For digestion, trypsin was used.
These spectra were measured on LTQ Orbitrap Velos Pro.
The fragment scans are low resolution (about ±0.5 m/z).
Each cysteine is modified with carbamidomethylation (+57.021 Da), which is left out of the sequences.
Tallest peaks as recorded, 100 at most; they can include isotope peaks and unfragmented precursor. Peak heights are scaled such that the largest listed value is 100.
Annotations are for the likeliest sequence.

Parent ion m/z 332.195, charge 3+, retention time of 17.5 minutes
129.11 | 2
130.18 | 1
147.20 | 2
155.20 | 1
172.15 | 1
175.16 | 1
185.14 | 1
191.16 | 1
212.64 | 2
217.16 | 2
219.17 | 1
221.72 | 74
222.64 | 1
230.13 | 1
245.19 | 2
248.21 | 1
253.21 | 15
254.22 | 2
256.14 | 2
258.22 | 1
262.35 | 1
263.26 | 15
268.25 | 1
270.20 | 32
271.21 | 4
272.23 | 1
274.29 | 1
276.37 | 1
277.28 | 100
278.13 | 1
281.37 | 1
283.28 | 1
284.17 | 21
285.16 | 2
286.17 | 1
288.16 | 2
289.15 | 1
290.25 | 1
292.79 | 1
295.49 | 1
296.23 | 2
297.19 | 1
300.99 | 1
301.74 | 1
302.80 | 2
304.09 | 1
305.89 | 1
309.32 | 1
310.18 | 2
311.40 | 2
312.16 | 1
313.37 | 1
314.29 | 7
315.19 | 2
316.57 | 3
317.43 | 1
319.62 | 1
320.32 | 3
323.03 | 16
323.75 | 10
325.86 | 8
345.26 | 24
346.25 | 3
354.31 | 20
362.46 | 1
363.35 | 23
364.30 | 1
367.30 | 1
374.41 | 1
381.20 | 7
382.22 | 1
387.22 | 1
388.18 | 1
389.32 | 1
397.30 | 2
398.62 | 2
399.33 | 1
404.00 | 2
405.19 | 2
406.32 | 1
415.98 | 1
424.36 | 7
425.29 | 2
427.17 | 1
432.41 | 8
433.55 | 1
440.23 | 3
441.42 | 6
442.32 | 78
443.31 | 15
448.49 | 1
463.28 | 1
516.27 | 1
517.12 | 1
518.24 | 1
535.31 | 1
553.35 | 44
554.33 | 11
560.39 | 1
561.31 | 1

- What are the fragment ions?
  345.26 -> y3, 442.32 -> y4, 221.72 -> y4 2+, 363.35 -> y7 2+, 441.42 -> y8 2+, 270.20 -> b2, 424.36 -> b4, 553.35 -> b5, 277.28 -> b5 2+, 325.86 -> b6 2+, 354.31 -> y7-H2O 2+, 432.41 -> y8-H2O 2+, 253.21 -> b2-NH3, 425.29 -> b4 isotope, 443.31 -> y4 isotope, 554.33 -> b5 isotope

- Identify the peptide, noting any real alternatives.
  LRPGEPPTK (near certain)